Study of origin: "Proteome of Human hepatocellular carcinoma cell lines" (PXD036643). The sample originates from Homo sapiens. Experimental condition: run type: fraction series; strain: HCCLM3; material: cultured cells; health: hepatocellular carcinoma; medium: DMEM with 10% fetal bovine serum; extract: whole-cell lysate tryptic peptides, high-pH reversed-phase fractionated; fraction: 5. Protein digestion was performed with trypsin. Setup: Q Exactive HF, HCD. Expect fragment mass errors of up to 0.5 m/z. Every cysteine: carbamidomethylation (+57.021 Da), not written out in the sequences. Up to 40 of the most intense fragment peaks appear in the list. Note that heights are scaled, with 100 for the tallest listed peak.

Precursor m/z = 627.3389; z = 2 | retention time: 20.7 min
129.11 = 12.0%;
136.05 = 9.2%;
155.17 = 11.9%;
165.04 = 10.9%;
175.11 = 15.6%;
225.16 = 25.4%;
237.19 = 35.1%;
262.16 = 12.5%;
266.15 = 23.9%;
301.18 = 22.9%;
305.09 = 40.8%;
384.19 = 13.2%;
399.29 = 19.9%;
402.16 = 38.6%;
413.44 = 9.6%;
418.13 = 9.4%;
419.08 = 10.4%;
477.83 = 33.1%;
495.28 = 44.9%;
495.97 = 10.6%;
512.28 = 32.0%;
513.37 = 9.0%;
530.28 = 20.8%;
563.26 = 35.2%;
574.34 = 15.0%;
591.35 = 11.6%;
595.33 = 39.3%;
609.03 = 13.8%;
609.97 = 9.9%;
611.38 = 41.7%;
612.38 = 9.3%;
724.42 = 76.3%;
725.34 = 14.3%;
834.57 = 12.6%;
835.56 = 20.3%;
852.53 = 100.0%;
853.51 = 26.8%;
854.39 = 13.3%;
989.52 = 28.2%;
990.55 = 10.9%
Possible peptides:
#1 TYHQLVLHSR 99%
Modified residues: none | Elemental formula: C56H88N18O15 | Calculated monoisotopic mass: 1252.6677 Da | Mass error: -3.5 ppm | Matched intensity: 61% | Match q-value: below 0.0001 | From protein: Zinc finger protein 217 (ZNF217, O75362) | Location: 386-395 | Species: Homo sapiens | Precursor neutral mass: 1252.663 Da | Stretches of unproven order: T1-Y2
Labelled peaks: 175.11 = y1, 262.16 = y2, 399.29 = y3, 512.28 = y4, 611.38 = y5, 724.42 = y6, 852.53 = y7, 989.52 = y8, 402.16 = b3, 530.28 = b4, 834.57 = y7-H2O, 835.56 = y7-NH3, 384.19 = b3-H2O, 237.19 = a2, 495.28 = y8++ or y4-NH3, 136.05 = imm. Y, 513.37 = y4 isotope, 612.38 = y5 isotope, 853.51 = y7 isotope, 990.55 = y8 isotope